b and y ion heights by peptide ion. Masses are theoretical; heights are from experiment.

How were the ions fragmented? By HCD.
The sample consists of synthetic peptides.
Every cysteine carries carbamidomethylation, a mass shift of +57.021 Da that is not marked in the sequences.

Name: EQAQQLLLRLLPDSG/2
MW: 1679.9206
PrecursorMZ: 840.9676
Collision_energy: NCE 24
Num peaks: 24
258.108 40 b2
278.098 10 y3
329.146 20 b3
375.151 999 y4
488.235 90 y5
540.812 90 b9^2
585.263 10 b5
597.354 140 b10^2
601.319 10 y6
653.896 60 b11^2
698.347 20 b6
757.420 70 y7
803.452 20 b14^2
811.431 20 b7
870.504 50 y8
924.515 20 b8
983.588 60 y9
1080.616 30 b9
1096.672 50 y10
1193.700 70 b10
1224.731 40 y11
1306.784 599 b11
1352.790 20 y12
1423.827 30 y13

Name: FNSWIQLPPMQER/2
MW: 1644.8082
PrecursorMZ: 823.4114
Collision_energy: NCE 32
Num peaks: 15
175.119 30 y1
262.119 70 b2
304.162 20 y2
349.151 80 b3
535.230 20 b4
648.314 20 b5
660.313 50 y5
757.366 999 y6
776.373 20 b6
870.450 190 y7
889.457 20 b7
998.509 290 y8
1111.593 170 y9
1297.672 30 y10
1384.704 20 y11

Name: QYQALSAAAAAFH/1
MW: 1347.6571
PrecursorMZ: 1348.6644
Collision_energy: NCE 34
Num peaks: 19
156.077 999 y1
292.129 318 b2
303.145 613 y2
374.182 386 y3
420.188 386 b3
445.219 443 y4
491.225 352 b4
516.257 386 y5
587.294 693 y6
604.309 170 b5
658.331 204 y7
691.341 57 b6
745.363 375 y8
762.378 79 b7
833.415 148 b8
858.447 79 y9
904.452 79 b9
929.484 79 y10
975.489 79 b10

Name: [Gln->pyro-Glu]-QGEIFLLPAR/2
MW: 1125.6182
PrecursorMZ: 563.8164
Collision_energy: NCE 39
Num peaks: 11
169.061 70 b2
175.119 380 y1
246.156 40 y2
298.103 300 b3
343.209 999 y3
411.187 579 b4
456.293 739 y4
558.256 110 b5
569.377 889 y5
716.445 759 y6
829.529 40 y7

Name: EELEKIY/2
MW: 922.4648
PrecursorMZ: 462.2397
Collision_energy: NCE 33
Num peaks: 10
182.081 999 y1
259.092 180 b2
295.165 160 y2
333.197 120 y5^2
372.177 40 b3
423.260 380 y3
501.219 20 b4
552.303 340 y4
665.387 140 y5
742.398 40 b6

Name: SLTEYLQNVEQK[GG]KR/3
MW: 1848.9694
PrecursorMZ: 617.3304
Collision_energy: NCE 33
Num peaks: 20
175.119 240 y1
201.123 509 b2
302.171 110 b3
303.214 90 y2
401.730 40 y5^2
431.214 30 b4
508.286 90 y7^2
572.315 350 y8^2
594.277 110 b5
628.857 649 y9^2
673.410 350 y4
710.389 919 y10^2
774.910 470 y11^2
802.453 719 y5
825.434 999 y12^2
901.521 330 y6
1015.564 699 y7
1143.623 360 y8
1256.707 120 y9
1419.770 60 y10

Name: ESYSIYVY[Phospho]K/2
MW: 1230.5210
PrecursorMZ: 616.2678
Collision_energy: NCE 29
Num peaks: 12
147.113 40 y1
217.082 90 b2
380.145 20 b3
390.142 480 y2
467.177 30 b4
489.211 330 y3
508.230 20 y7^2
652.274 999 y4
765.358 330 y5
852.390 470 y6
1015.454 160 y7
1102.486 20 y8

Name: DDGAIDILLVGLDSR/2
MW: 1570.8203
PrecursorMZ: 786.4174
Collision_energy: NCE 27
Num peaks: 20
175.119 300 y1
231.061 80 b2
262.151 340 y2
288.083 490 b3
359.120 739 b4
377.178 100 y3
472.204 240 b5
490.262 150 y4
547.283 999 y5
587.231 330 b6
646.352 649 y6
700.315 250 b7
759.436 789 y7
813.399 200 b8
872.520 789 y8
926.483 100 b9
985.604 300 y9
1025.551 80 b10
1100.631 989 y10
1213.715 350 y11